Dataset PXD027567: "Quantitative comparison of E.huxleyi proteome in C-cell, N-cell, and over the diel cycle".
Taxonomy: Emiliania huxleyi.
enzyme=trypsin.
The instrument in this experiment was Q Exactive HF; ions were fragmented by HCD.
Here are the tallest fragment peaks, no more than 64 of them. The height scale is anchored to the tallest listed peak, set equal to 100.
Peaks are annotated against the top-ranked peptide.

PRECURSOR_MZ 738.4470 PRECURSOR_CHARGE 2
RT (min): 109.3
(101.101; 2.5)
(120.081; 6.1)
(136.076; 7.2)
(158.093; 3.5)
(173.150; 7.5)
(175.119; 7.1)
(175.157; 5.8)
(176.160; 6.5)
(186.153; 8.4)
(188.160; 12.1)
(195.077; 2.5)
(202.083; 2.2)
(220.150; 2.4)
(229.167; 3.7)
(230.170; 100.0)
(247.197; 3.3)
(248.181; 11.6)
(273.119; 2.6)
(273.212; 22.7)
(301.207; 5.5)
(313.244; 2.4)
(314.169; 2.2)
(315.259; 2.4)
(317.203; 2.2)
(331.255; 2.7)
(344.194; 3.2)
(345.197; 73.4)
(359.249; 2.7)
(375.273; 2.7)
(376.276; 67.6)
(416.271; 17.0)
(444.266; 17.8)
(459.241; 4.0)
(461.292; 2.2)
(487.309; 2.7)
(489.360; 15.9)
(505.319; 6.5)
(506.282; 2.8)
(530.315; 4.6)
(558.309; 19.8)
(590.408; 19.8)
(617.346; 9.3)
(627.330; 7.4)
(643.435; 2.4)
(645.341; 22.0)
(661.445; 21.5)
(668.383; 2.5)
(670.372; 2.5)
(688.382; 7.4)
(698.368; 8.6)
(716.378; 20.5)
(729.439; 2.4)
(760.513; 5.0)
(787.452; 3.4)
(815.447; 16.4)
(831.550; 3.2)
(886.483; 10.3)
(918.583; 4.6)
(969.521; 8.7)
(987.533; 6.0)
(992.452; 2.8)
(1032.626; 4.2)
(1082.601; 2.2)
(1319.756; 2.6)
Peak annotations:
y1 376.28
y2 489.36
y3 590.41
y4 661.45
y5 760.51
y6 831.55
y7 918.58
y8 1032.63
b1 345.20
b2 444.27
b3 558.31
b4 645.34
b5 716.38
b6 815.45
b7 886.48
b8 987.53
y1-NH3 359.25
y4-H2O 643.44
b4-H2O 627.33
b5-H2O 698.37
b8-H2O 969.52
b9-H2O 1082.60
a1 317.20
a3 530.32
a4 617.35
a5 688.38
a6 787.45
parent-H2O²⁺ 729.44
internal NS 202.08
internal NSA 273.12
tag ion 230.17
Potential peptides: {"[+229.1629]-DVNSAVATIK[+229.1629]": 0.99}
Elemental formula: C59[13C]8H116N14[15N]2O20 | Calculated monoisotopic mass: 1474.8761 Da | Error: +2.3 ppm | Cleavages seen: 9 of 9